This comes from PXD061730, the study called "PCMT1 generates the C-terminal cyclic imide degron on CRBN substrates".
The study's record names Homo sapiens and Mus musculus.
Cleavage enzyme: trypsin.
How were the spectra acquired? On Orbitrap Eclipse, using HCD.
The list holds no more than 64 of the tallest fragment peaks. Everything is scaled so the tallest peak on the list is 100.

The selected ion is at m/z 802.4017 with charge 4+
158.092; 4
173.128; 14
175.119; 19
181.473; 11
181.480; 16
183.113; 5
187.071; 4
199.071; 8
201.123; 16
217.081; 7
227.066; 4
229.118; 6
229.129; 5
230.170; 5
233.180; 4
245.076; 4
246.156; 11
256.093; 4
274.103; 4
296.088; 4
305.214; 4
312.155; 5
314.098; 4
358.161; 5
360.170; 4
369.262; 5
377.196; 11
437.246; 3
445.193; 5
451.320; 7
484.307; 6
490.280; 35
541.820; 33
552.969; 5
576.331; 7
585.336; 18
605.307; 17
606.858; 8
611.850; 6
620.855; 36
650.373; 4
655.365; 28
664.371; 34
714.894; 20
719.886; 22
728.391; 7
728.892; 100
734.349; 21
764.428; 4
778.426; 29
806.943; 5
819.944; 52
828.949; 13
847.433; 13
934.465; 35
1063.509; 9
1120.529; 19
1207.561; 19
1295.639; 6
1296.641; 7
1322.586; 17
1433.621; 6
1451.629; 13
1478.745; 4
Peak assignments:
m/z 175.119: y1
m/z 246.156: y2
m/z 377.196: y3
m/z 490.280: y4
m/z 605.307: y5
m/z 734.349: y6
m/z 847.433: y7
m/z 934.465: y8
m/z 1063.509: y9
m/z 1120.529: y10
m/z 1207.561: y11
m/z 1322.586: y12
m/z 1451.629: y13
m/z 369.262: b1++
m/z 484.307: b3++
m/z 541.820: b4++
m/z 585.336: b5++
m/z 620.855: b6++
m/z 664.371: b7++
m/z 728.892: b8++
m/z 778.426: b9++
m/z 828.949: b10++
m/z 158.092: y1-NH3
m/z 229.129: y2-NH3
m/z 360.170: y3-NH3
m/z 1433.621: y13-H2O
m/z 576.331: b5-H2O++
m/z 611.850: b6-H2O++
m/z 655.365: b7-H2O++
m/z 719.886: b8-H2O++
m/z 819.944: b10-H2O++
m/z 173.128: int. VT-CO
m/z 183.113: int. VT-H2O
m/z 187.071: int. GE
m/z 199.071: int. SE-H2O
m/z 201.123: int. VT
m/z 217.081: int. SE
m/z 227.066: int. ED-H2O
m/z 229.118: int. EV
m/z 245.076: int. ED
m/z 256.093: int. DSA-H2O
m/z 274.103: int. DSA
m/z 358.161: int. LED
m/z 445.193: int. TVED
m/z 305.214: intact tag
Ranked matches:
  (+304.21)-K(+304.21)TEDSASEVTVEDSGESLEDLMAR - confident, 99%
Elemental formula: C120[13C]14H222N30[15N]4O53S | Calculated mass: 3205.5793 Da | Explained intensity: 85% | Bonds covered: 22 of 23